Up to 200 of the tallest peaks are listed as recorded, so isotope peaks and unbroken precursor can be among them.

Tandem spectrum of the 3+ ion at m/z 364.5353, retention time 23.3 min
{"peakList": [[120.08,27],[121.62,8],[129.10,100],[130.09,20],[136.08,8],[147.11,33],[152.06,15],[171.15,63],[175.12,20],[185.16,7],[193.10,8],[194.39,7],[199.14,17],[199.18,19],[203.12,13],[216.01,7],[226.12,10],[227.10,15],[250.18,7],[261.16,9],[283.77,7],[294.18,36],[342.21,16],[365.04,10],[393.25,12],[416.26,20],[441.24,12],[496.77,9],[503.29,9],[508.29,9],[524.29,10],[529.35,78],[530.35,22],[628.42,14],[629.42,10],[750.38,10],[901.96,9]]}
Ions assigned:
ion	m/z
y1	147.11
y2	294.18
y3	393.25
y4	524.29
y6	750.38
y8(2+)	496.77
b3	342.21
y1-H2O	129.10
y1-NH3	130.09
imm. F	120.08
Peptide call: VKNPEMVFK (prob. 99%)
PTMs: none
Formula: C50H82N12O13S
Calculated mass: 1090.5845 Da
Precursor error: -0.4 ppm

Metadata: Proteolytic enzyme: trypsin. Fragmentation | HCD.